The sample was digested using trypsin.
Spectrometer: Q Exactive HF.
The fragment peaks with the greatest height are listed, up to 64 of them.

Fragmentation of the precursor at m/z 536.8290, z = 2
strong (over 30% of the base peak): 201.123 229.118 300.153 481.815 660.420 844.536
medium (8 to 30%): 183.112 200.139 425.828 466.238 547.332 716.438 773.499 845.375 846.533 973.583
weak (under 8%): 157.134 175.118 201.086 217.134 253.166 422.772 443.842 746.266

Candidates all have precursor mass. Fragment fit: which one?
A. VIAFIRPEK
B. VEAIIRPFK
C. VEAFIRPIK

Final answer: B, VEAIIRPFK. Counting the matched b and y ions gives 1 for A, 8 for B and 6 for C.

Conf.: firm
Matched peaks: y7 at 844.536; a2 at 201.123; b2 at 229.118; y5 at 660.420; b3 at 300.153; y8 at 973.583; y6 at 773.499; y4 at 547.332; y7^2+ at 422.772; EA internal at 201.086